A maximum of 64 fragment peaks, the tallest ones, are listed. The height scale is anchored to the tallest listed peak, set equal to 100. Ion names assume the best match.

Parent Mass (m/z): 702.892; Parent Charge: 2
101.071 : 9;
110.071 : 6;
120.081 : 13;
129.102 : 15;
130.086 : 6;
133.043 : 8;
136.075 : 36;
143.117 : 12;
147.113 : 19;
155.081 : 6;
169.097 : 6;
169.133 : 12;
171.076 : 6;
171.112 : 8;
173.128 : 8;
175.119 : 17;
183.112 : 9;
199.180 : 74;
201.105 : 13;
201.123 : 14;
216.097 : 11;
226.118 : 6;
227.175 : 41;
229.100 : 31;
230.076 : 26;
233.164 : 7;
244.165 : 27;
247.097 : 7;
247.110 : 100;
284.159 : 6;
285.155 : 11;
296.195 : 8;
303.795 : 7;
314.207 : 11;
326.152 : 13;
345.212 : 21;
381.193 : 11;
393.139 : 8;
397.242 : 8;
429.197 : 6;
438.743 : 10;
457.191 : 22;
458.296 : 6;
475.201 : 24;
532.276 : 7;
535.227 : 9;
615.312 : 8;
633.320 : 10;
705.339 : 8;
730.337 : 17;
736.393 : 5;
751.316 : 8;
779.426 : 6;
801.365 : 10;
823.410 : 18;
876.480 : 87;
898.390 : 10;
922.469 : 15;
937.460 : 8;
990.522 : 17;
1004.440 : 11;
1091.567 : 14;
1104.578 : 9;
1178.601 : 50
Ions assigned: 147.113 y(1) +K | 244.165 y(2) +P | 345.212 y(3) +T | 458.296 y(4) +I | 779.426 y(7) +SSF | 876.480 y(8) +P | 438.743 y(8)(2+) | 990.522 y(9) +N | 1091.567 y(10) +T | 1178.601 y(11) +S | 227.175 b(2) +IL | 314.207 b(3) +S | 129.102 y(1)-H2O | 130.086 y(1)-NH3 | 296.195 b(3)-H2O | 397.242 b(4)-H2O | 199.180 a(2) | 532.276 internal PSSFI | 633.320 internal PSSFIT | 120.081 imm(F)
Hits: {"ILSTNPSSFITPK": "99%"}
Elemental formula: C64H105N15O20
Monoisotopic mass: 1403.7660 Da
Intensity explained: 43%
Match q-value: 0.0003
Residues whose order the peaks leave open: S7-F9

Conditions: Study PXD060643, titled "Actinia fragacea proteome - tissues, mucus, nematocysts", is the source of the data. The sample comes from Actinia fragacea. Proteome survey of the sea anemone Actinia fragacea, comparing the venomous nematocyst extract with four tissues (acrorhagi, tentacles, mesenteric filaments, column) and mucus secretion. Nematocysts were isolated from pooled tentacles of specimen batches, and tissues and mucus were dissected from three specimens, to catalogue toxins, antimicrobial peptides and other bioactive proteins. Conditions of this sample: material: nematocysts; extract: SDT buffer protein extract, trypsin digest. Protein cleavage by trypsin. The instrument was Q Exactive HF.